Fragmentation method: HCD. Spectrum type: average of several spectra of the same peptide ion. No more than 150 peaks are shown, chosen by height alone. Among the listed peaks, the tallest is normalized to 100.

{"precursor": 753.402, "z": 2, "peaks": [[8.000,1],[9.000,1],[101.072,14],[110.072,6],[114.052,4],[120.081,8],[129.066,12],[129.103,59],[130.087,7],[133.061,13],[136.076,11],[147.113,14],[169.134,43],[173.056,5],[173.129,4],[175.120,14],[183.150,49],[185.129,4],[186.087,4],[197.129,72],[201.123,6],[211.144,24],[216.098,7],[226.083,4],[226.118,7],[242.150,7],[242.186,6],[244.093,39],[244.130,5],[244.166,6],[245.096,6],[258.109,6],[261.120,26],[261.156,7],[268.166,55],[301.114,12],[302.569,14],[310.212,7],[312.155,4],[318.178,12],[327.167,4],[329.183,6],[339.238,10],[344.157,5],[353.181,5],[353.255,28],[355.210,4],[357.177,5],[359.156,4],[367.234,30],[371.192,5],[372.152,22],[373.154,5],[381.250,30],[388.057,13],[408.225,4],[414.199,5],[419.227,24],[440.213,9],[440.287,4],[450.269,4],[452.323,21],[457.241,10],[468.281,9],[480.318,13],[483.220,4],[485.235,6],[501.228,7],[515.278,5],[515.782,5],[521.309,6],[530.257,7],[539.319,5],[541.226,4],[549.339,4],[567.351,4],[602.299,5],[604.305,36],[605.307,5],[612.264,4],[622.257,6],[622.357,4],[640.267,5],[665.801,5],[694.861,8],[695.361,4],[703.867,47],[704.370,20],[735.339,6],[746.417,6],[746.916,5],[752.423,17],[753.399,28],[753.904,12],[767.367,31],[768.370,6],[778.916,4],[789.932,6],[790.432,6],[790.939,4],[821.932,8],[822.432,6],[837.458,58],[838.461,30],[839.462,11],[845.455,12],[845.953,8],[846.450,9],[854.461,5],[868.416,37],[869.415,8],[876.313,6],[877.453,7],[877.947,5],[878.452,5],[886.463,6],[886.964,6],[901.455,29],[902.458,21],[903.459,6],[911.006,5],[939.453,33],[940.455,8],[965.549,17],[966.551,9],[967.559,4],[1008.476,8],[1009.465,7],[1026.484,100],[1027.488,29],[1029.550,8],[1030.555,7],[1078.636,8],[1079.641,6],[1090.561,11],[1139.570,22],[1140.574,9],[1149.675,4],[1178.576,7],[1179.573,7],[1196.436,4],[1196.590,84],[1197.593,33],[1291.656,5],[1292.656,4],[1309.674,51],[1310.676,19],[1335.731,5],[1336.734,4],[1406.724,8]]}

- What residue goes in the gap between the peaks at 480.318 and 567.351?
  The gap comes to 87.033. The residue that fits is serine (S), residue mass 87.032.

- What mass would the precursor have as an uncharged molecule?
  (m/z − 1.00728) × 2 = 1504.789 Da.

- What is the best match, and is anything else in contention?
  VPLGLSATYGQTGNK
Assignment confidence: 99%

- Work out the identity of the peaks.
  imm Q	101.072
y1-18	129.103
y1-17	130.087
imm Y	136.076
y1	147.113
a2	169.134
int(LS-28)	173.129
int(PL-28)	183.150
int(GQ)	186.087
b2	197.129
int(LS)	201.123
int(PL)	211.144
y2-17	244.130
y2	261.156
int(PLG)	268.166
b3	310.212
y3	318.178
int(GLSA)	329.183
a4	339.238
int(GQTG)	344.157
b4	367.234
int(PLGL)	381.250
y4	419.227
a5	452.323
int(PLGLS)	468.281
b5	480.318
y5-17	530.257
int(PLGLSA)	539.319
b6-18	549.339
b6	567.351
y6	604.305
y6 isotope	605.307
y14-18(2+)	694.861
y14-18(2+) isotope	695.361
y14(2+)	703.867
y14(2+) isotope	704.370
precursor(2+)	753.399
precursor(2+) isotope	753.904
y7	767.367
y7 isotope	768.370
y8	868.416
y8 isotope	869.415
y9	939.453
y9 isotope	940.455
y10-18	1008.476
y10-17	1009.465
y10	1026.484
y10 isotope	1027.488
y11	1139.570
y11 isotope	1140.574
y12-18	1178.576
y12-18 isotope	1179.573
y12	1196.590
y12 isotope	1197.593
y13-18	1291.656
y13-18 isotope	1292.656
y13	1309.674
y13 isotope	1310.676
y14	1406.724

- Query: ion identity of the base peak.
  For m/z 1026.484, the assignment is y10: the last 10 residues (SATYGQTGNK), charge 1+.

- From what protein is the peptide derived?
  Uncharacterized fimbrial-like protein YdeQ (ydeQ, P77588), residues 273 to 287.